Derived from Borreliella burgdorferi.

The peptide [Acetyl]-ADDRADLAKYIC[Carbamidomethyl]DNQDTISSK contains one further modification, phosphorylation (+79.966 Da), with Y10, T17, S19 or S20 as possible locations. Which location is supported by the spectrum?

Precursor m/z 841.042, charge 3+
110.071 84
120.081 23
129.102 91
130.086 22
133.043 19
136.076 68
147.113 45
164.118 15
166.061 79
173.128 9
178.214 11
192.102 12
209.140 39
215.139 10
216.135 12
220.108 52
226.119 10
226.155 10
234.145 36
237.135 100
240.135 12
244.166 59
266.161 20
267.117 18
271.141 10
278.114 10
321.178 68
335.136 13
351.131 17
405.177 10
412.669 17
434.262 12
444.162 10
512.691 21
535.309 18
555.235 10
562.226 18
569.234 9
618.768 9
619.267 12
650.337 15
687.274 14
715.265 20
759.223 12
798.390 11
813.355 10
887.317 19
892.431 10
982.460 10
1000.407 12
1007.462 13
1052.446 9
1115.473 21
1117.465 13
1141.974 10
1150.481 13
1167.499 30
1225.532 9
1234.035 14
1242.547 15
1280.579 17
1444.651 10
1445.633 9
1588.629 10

Judged by y5 at 535.309, y10 at 1167.499 and y11 at 1280.579, the fit is to Y10 and not to T17. Y10 accounts for y3 at 321.178, y5 at 535.309 and y10 at 1167.499, which S19 cannot do. Looking at y2 at 234.145, y3 at 321.178 and y10 at 1167.499, the match is with Y10, not with S20. Modified at Y10: [Acetyl]-ADDRADLAKY[Phospho]IC[Carbamidomethyl]DNQDTISSK.

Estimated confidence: secure
Peaks accounted for: 129.102: y1-H2O, 130.086: y1-NH3, 133.043: immonium C(cam), 136.076: immonium Y, 147.113: y1, 216.135: y2-H2O, 234.145: y2, 321.178: y3, 434.262: y4, 535.309: y5, 650.337: y6, 892.431: y8, 1007.462: y9, 1167.499: y10, 1280.579: y11